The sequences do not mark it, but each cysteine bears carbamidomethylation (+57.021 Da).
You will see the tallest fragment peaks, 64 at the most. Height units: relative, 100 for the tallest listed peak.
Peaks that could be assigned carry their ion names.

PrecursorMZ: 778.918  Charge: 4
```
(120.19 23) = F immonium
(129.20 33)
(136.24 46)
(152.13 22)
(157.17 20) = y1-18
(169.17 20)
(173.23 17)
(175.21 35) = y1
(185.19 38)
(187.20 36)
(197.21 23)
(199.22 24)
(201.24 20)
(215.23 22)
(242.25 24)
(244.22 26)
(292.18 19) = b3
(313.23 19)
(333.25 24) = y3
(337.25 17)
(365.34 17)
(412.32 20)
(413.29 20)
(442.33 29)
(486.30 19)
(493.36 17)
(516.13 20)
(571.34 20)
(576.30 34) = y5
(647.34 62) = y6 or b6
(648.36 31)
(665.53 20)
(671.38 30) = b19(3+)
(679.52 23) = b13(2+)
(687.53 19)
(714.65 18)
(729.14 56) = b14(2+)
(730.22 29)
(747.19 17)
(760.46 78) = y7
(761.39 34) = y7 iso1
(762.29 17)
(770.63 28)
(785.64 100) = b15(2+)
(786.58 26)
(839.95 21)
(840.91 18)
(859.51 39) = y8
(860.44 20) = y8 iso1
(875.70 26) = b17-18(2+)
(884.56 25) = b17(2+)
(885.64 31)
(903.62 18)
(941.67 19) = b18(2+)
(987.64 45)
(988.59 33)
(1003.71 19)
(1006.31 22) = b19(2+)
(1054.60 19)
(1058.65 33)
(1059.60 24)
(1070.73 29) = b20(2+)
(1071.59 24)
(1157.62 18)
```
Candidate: SGFINKEGTRPAVVIPTNEELVIAQDASR as its M+1 isotope - 90%
Mods: none; Chemical formula: C135H223N39O45; Theoretical neutral mass: 3110.6360 Da; Backbone bonds with an ion: 13 of 28

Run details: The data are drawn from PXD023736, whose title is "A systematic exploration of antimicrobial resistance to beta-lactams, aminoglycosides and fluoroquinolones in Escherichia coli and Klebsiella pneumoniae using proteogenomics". The biological source of the sample is Escherichia coli. Conditions of this sample: material: cell pellet; medium: Mueller-Hinton II broth; time: overnight culture. Digestion was done with trypsin. MS instrument: Orbitrap Fusion Lumos | fragmentation: HCD. Fragment m/z values are accurate only to about 0.5.